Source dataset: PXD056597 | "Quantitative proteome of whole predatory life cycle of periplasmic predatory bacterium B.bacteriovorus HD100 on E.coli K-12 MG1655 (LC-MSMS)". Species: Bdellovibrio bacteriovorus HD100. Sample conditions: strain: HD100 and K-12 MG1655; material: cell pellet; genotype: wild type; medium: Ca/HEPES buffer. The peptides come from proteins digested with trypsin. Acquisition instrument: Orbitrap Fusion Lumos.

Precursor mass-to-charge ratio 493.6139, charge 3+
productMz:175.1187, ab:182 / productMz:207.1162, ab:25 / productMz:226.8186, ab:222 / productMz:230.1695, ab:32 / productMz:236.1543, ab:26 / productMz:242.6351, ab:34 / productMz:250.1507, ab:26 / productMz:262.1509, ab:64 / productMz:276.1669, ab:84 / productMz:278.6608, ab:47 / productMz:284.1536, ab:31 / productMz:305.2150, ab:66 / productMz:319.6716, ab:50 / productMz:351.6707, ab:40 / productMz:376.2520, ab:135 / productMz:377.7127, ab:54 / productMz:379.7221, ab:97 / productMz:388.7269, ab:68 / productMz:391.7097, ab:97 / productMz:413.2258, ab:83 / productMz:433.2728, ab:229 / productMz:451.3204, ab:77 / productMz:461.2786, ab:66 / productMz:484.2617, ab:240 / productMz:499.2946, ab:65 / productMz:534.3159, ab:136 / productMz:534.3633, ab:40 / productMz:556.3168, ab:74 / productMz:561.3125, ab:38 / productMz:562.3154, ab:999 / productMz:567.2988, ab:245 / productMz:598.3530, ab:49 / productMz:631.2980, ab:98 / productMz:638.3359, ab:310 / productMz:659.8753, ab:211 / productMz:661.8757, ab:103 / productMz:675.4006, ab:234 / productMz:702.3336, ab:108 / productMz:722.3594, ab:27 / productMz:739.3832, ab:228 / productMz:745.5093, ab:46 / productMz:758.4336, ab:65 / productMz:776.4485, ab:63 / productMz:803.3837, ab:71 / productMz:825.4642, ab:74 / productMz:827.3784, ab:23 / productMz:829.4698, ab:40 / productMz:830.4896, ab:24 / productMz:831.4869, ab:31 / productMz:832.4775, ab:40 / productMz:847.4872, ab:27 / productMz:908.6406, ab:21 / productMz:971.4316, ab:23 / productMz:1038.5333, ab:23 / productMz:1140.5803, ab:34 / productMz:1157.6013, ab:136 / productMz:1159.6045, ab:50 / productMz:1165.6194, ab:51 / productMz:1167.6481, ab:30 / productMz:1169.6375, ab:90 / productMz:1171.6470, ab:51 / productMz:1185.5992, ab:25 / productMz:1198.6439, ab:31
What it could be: {"(tmtpro)-GHGPEVM(ox)K(tmtpro)": 0.90}
Modifications: a TMTpro tag on the N-terminus, oxidation on M7 and a TMTpro tag on K8 | Calculated mass: 1477.8208 Da | Matched intensity: 8% | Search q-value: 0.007 | Protein's organism: Bdellovibrio bacteriovorus | Residues the ladder does not order: G1-H2, P4-E5
Interpreted peaks:
m/z 391.71: b5++
m/z 451.32: y1+
m/z 556.32: b3+
m/z 305.22: tag ion
m/z 499.29: b2+
m/z 598.35: y2+
m/z 278.66: b3++
m/z 250.15: b2++
Likely interfering peptide: (tmtpro)-AGEITAM(ox)AHTR (3+, m/z 493.26): y1+ 175.12, y2+ 276.17, y3+ 413.23, b2+ 433.27, y4+ 484.26, b3+ 562.32, y5+ 631.30, b4+ 675.40, y6+ 702.33, b5+ 776.45, y7+ 803.38, b6+ 847.49